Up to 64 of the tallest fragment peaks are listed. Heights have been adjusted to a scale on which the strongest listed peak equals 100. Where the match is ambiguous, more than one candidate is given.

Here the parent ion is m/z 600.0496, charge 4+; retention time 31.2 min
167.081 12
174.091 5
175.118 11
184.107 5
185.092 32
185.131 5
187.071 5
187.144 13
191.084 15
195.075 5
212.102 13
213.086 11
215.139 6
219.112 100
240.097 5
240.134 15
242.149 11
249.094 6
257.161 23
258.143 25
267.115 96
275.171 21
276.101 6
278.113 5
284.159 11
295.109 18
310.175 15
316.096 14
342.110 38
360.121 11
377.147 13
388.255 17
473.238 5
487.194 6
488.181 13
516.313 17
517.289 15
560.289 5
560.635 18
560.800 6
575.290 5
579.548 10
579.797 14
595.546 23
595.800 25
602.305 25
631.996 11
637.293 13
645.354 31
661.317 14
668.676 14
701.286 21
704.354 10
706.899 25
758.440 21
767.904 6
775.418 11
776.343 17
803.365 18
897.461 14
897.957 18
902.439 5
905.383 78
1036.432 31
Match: QTM[+15.9949]QVDEHARPQTTLEQLQK
How sure: strong, 90%
Mods: oxidation on M3 | Calculated monoisotopic mass: 2396.1754 Da | Share of listed intensity explained: 33% | Bonds covered: 9 of 19 | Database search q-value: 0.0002 | From protein: 3-ketoacyl-CoA thiolase, mitochondrial (ACAA2, P42765) | Species: Homo sapiens | Precursor neutral mass: 2396.169 Da
Fragment assignments: 212.102 b2-H2O | 213.086 b2-NH3 | 257.161 y2-H2O | 258.143 y2-NH3 | 275.171 y2 | 360.121 b3-NH3 | 377.147 b3 | 388.255 y3 | 487.194 b4-H2O | 488.181 b4-NH3 | 516.313 y4 | 517.289 y13³⁺ | 595.546 p-H2O⁴⁺ | 595.800 p-NH3⁴⁺ | 645.354 y5 | 701.286 b6-H2O | 706.899 y12²⁺ | 758.440 y6 | 775.418 y13²⁺ | 897.461 y15²⁺ | 897.957 y15²⁺ M+1

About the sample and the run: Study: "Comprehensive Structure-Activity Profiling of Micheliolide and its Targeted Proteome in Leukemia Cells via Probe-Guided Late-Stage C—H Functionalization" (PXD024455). Sample from Homo sapiens. The sample: strain: M9-ENL1; material: cell lysate; extract: neutravidin pull-down with biotinylated micheliolide probe. Proteins were cut into peptides with trypsin. Data were collected with HCD fragmentation on Q Exactive Plus.